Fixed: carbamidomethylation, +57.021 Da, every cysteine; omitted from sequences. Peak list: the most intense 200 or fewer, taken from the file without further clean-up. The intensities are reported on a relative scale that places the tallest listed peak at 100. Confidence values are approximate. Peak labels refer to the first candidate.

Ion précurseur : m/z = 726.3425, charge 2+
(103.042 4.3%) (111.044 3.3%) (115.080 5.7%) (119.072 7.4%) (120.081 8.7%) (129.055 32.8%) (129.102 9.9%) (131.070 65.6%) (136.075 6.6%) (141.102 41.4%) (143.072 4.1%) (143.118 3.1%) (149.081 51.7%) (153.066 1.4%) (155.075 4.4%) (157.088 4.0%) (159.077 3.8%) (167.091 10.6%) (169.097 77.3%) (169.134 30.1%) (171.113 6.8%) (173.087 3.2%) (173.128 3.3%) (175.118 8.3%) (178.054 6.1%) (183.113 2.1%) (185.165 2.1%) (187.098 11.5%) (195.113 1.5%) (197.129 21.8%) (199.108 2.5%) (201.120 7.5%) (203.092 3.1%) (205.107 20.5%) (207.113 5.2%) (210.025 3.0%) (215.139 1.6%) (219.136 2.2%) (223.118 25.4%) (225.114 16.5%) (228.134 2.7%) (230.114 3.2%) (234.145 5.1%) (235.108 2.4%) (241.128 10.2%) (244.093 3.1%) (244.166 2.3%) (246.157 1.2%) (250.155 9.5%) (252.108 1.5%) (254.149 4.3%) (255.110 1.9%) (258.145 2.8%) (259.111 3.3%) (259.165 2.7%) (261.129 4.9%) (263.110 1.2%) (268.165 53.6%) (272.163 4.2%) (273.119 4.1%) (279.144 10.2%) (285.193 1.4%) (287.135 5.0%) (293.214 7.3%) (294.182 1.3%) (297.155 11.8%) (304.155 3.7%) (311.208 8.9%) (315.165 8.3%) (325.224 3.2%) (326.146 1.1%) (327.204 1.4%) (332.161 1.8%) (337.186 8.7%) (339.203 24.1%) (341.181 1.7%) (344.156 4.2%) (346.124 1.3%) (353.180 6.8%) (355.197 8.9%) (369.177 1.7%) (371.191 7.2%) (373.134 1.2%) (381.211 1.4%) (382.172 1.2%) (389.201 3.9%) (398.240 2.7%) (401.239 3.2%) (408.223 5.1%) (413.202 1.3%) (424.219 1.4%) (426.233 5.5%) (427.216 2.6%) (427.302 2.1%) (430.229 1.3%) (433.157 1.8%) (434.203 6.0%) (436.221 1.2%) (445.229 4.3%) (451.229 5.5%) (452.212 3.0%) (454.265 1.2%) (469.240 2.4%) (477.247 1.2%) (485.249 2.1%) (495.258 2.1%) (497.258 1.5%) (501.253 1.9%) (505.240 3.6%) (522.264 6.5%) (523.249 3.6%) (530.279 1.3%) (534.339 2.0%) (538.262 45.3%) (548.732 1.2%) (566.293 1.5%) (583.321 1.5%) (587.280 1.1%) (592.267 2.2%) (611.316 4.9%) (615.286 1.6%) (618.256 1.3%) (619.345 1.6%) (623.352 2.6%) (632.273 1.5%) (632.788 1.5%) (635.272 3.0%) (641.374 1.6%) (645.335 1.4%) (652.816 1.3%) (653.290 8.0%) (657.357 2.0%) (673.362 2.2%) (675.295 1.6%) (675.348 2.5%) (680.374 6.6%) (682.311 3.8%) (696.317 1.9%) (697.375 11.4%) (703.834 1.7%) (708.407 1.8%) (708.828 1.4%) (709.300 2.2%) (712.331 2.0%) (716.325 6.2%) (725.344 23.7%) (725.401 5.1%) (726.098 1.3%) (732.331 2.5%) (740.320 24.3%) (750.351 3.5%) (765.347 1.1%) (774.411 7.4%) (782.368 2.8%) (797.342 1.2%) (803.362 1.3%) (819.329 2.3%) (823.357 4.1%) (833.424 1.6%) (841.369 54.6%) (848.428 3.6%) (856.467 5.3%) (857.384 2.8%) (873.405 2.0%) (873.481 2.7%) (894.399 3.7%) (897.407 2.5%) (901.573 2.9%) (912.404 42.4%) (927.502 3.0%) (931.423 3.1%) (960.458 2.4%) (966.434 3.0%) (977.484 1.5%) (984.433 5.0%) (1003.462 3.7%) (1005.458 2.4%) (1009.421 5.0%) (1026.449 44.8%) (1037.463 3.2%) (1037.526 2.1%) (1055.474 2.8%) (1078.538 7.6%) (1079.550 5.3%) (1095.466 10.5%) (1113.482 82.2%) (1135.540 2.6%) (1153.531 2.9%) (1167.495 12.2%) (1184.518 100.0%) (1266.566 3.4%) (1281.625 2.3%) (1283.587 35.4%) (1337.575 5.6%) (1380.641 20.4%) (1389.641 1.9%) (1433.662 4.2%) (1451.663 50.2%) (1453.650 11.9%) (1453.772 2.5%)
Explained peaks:
y3 +FRE: 451.229
y4 +S: 538.262
y5 +D: 653.290
y6 +S: 740.320
y7 +T: 841.369
y8 +A: 912.404
y9 +N: 1026.449
y10 +S: 1113.482
y11 +A: 1184.518
y12 +V: 1283.587
y13 +P: 1380.641
b2 +AP: 169.097
b3 +V: 268.165
b4 +A: 339.203
b5 +S: 426.233
b7 +NA: 611.316
b13^2+: 652.816
y2-17: 287.135
y3-17: 434.203
y5-18: 635.272
y7-18: 823.357
y8-18: 894.399
y9-17: 1009.421
y10-18: 1095.466
y10-17^2+: 548.732
y11-17: 1167.495
y12-17: 1266.566
y13-17^2+: 682.311
b3-18: 250.155
b5-18: 408.223
b6-18: 522.264
b6-17: 523.249
b9-17: 782.368
b11-17: 984.433
a2: 141.102
a4: 311.208
a5: 398.240
a7: 583.321
int. VA-28: 143.118
int. AS: 159.077
int. PV-28: 169.134
int. VA: 171.113
int. PV: 197.129
int. SF-28: 207.113
int. SF: 235.108
int. ASN-18: 255.110
int. VAS: 258.145
int. ASN: 273.119
int. ASNA: 344.156
int. PVAS: 355.197
int. PVASN: 469.240
imm(F): 120.081
Hits:
#1 APVASNATSDSFRE (confidence 0.99)
Modifications: none; Monoisotopic mass: 1450.6688 Da; Precursor mass error: +1.1 ppm; Matched intensity: 53%; Neutral mass: 1450.670 Da; Stretches of unproven order: F12-R13

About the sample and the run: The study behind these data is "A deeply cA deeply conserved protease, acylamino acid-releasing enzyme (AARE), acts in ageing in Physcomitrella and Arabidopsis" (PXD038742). The study examines the role of acylamino acid-releasing enzymes (AARE), proteases acting on oxidized proteins, in plant ageing in the moss Physcomitrella and in Arabidopsis. Proteomics here covers immunoprecipitations of Citrine-tagged PpAARE isoforms from Physcomitrella protonema to identify the tagged protein and its interaction partners, including other AARE isoforms. Protonema extracts; anti-GFP (GFP-Trap) immunoprecipitation of Citrine-tagged AARE; SDS-PAGE band excision or on-bead trypsin digestion, C18 StageTips; nanoLC-MS/MS on Orbitrap Q Exactive Plus; Mascot and MaxQuant label-free quantification. Sample details: organism: Physcomitrella patens. The proteins were cleaved with trypsin.